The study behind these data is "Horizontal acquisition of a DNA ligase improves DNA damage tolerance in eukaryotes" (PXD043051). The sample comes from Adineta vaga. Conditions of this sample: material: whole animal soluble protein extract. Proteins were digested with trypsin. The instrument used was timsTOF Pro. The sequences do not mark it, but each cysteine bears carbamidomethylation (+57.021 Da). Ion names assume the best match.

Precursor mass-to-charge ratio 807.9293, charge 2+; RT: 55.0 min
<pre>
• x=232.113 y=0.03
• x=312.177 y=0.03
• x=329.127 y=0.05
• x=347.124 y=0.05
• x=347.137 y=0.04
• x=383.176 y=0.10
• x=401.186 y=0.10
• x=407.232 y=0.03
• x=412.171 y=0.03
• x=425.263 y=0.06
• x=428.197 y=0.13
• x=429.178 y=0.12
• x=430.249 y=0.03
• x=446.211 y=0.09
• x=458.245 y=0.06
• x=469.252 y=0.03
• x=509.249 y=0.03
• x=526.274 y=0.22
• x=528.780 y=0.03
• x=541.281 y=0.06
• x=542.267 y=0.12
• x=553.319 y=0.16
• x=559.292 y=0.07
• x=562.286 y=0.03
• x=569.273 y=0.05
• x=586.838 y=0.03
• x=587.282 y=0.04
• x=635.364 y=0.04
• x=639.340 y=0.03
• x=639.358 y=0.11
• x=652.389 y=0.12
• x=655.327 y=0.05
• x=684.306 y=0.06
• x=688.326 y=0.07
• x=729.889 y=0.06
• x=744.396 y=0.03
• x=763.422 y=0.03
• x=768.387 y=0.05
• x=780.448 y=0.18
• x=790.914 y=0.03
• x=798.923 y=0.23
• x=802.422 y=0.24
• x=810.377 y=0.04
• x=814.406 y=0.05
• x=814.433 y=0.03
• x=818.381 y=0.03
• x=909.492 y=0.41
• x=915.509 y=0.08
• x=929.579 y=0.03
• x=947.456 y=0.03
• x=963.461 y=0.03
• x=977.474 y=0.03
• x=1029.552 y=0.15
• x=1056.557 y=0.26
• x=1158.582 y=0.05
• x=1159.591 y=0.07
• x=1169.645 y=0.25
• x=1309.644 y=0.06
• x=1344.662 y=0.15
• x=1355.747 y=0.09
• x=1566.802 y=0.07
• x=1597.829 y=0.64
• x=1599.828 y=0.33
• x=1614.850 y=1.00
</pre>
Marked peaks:
232.113: a_2
312.177: y_2
329.127: b_3-H2O
347.137: b_3
425.263: y_3
428.197: b_4-H2O
429.178: b_4-NH3
446.211: b_4
528.780: y_8++
541.281: b_5-H2O
542.267: b_5-NH3
553.319: y_4
559.292: b_5
635.364: y_5-NH3
652.389: y_5
763.422: y_6-NH3
780.448: y_6
798.923: precursor-H2O++
818.381: b_7-NH3
909.492: y_7
963.461: b_8
1056.557: y_8
1169.645: y_9
1355.747: y_11
1614.850: precursor
Top hit: QMSVLFEQVQIHR
Confidence: almost certain
Competing matches: none close
Error: +5.7 ppm
Explained intensity: 52%
Cleavages seen: 10 of 12
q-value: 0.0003
Order taken from the database: Q1-M2, H12-R13